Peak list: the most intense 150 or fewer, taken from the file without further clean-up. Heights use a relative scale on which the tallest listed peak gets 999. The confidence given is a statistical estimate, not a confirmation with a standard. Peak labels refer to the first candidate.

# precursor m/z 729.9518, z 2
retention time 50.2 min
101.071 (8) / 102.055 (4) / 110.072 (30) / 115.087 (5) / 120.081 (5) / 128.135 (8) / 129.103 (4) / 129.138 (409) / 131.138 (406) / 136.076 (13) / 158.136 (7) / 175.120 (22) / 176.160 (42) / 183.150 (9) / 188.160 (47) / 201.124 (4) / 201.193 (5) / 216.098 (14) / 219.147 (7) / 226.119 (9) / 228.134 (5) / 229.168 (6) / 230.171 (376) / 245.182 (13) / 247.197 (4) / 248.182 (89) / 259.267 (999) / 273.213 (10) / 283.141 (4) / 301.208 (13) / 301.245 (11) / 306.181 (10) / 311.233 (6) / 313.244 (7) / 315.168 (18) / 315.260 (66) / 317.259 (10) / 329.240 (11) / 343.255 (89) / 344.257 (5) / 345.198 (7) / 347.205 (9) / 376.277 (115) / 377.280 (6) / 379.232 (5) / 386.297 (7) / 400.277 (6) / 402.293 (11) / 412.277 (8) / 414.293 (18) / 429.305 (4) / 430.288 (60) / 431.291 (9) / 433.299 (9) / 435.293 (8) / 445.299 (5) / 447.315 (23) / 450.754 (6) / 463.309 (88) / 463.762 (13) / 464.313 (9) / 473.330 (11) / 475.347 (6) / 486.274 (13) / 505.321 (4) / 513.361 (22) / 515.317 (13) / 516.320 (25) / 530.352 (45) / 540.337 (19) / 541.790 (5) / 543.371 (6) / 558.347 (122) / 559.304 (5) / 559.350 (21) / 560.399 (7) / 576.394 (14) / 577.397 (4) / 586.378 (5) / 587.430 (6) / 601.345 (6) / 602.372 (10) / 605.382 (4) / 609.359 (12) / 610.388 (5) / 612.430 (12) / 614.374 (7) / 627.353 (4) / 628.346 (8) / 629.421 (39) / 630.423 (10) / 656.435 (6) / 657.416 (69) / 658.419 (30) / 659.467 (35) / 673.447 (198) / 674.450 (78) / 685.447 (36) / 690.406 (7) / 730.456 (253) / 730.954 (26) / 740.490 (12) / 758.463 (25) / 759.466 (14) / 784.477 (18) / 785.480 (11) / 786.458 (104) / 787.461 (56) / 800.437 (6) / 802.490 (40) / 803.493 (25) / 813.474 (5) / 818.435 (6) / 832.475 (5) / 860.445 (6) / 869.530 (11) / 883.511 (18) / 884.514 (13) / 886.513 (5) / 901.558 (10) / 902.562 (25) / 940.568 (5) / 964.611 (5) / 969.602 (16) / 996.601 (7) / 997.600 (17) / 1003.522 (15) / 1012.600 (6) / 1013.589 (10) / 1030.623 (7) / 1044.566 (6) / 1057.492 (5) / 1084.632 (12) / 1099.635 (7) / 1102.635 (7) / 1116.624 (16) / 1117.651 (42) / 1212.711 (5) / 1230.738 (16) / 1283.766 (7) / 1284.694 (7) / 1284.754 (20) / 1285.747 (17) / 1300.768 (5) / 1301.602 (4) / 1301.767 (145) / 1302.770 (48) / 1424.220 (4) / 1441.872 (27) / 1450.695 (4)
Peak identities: imm Q 101.07, imm E 102.06, tag reporter 128.14, tag reporter 129.14, tag reporter 131.14, intact tag 230.17, internal-SQV 315.17, a1 315.26, b1 343.26, b1 iso1 344.26, y1 376.28, y1 iso1 377.28, a2 402.29, b2-H2O 412.28, b2 430.29, b2 iso1 431.29, y2-H2O 445.30, y2 463.31, y2 iso1 464.31, y7²⁺ 515.32, a3 530.35, b3-H2O 540.34, b3 558.35, b3 iso1 559.35, y3 576.39, y3 iso1 577.40, a4 629.42, a4 iso1 630.42, b4 657.42, b4 iso1 658.42, y4 673.45, y4 iso1 674.45, a5 758.46, a5 iso1 759.47, y5-H2O 784.48, y5-H2O iso1 785.48, b5 786.46, b5 iso1 787.46, y5 802.49, y5 iso1 803.49, b6 883.51, b6 iso1 884.51, y6 901.56, b7 996.60, y7-NH3 1012.60
Top candidate: [+229.1629]-LSQVEPISK[+229.1629] (prob. 99%)
Mods: a TMT 6/10/11-plex tag on the N-terminus and a TMT 6/10/11-plex tag on K9
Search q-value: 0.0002
Neutral mass: 1457.889 Da

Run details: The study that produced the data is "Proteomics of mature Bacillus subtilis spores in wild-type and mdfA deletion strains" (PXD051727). Sample: Bacillus subtilis PY79. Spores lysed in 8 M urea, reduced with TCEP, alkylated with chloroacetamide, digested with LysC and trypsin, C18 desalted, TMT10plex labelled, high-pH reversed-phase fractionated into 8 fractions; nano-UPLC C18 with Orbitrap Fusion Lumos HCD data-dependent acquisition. Experimental condition: strain: PY79; material: mature spores; extract: high pH reversed-phase peptide fraction; fraction: 4. Proteolysis was carried out with trypsin.